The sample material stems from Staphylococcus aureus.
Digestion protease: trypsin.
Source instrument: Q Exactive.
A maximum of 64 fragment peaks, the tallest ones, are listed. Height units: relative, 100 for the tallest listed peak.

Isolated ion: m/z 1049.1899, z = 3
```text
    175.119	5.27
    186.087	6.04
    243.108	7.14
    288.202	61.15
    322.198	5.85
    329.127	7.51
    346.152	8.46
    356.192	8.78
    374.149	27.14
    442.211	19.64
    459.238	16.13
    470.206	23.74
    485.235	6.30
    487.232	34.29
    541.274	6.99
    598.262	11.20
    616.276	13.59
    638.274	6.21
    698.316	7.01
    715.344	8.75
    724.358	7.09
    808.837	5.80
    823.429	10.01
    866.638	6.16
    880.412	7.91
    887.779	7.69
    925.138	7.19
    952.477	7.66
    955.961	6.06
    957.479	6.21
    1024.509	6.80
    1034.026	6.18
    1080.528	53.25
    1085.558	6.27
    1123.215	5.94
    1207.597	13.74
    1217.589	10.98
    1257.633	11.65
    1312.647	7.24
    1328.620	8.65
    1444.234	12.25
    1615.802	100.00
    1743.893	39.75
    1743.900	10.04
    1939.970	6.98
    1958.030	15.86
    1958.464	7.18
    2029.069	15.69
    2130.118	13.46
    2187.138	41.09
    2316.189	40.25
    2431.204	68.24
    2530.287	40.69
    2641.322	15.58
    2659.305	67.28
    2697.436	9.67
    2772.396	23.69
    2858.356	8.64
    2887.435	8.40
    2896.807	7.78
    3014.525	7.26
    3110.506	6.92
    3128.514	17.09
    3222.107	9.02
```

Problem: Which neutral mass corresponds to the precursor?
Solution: By the relation M = (m/z − 1.00728) × 3, M is 3144.548 Da.

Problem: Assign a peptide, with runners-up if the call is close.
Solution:
1) MGANIEVDEGTATIKPSTLHGAEVYASDLR | 99%

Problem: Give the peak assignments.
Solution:
175.119,y1
186.087,internal AN
243.108,internal GAN
288.202,y2
346.152,a4
356.192,internal GANI
374.149,b4
459.238,a5
470.206,b5-NH3
487.232,b5
598.262,b6-H2O
616.276,b6
698.316,b7-NH3
715.344,b7
724.358,y6
823.429,y7
952.477,y8
1024.509,b20-H2O^2
1080.528,y10
1085.558,y21-NH3^2
1207.597,y23-NH3^2
1217.589,y11
1615.802,y15
1743.900,y16
1958.030,y18
2029.069,y19
2130.118,y20
2187.138,y21
2316.189,y22
2431.204,y23
2530.287,y24
2641.322,y25-H2O
2659.305,y25
2772.396,y26
2858.356,b28
3014.525,y29

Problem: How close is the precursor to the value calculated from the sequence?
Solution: From the calculated m/z, 1049.1872, an error of +2.6 ppm follows.

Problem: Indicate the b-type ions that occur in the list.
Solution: b4, b5, b6, b7 and b28.

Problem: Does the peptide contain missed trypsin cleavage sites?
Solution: Zero missed sites.